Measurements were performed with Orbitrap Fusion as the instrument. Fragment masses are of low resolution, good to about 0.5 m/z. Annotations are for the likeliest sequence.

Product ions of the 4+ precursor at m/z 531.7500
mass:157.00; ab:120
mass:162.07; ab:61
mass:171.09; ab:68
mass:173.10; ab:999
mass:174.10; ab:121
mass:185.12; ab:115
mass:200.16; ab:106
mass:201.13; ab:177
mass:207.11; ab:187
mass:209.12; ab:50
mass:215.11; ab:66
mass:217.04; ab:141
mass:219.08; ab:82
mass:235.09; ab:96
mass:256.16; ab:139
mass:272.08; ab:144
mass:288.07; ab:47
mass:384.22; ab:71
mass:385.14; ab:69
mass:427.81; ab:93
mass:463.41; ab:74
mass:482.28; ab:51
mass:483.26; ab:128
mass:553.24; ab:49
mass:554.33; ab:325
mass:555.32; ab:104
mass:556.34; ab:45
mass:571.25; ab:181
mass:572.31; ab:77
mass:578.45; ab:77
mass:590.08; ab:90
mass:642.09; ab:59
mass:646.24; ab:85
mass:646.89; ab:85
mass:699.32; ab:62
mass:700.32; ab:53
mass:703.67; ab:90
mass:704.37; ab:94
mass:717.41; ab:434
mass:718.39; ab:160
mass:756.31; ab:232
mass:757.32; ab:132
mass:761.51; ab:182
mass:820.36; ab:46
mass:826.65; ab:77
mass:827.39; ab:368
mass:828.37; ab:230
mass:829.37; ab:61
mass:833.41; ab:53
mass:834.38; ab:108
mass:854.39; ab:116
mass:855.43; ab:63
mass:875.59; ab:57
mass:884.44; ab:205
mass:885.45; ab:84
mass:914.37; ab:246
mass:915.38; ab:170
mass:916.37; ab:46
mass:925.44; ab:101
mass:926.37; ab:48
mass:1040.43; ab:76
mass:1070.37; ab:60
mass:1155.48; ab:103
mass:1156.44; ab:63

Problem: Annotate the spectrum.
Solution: y(1) +R[Label:13C(6)15N(4)] at 185.12, y(2) +A at 256.16, y(3) +Q at 384.22, y(4) +V at 483.26, y(5) +A at 554.33, y(6) +Y at 717.41, y(7) +H at 854.39, y(7)²⁺ at 427.81, y(8) +A at 925.44, y(8)²⁺ at 463.41, y(9) +D at 1040.43, y(10) +D at 1155.48, y(10)²⁺ at 578.45, y(11)²⁺ +K[Label:13C(6)15N(2)] at 646.24, y(13)²⁺ +DD at 761.51, y(15)²⁺ +DM at 884.44, y(15)³⁺ at 590.08, b(2) +SL at 201.13, b(8) at 833.41, y(6)-H2O at 699.32, a(2) at 173.10, y(5) iso1 at 555.32, y(7) iso1 at 855.43, y(8) iso1 at 926.37, y(10) iso1 at 1156.44

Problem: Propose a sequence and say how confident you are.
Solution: SLGVDMDDK[Label:13C(6)15N(2)]DDAHYAVQAR[Label:13C(6)15N(4)] (firm, 99%)

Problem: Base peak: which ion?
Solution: At m/z 173.10: a(2), corresponding to the first 2 residues (SL), charge 1+, minus CO.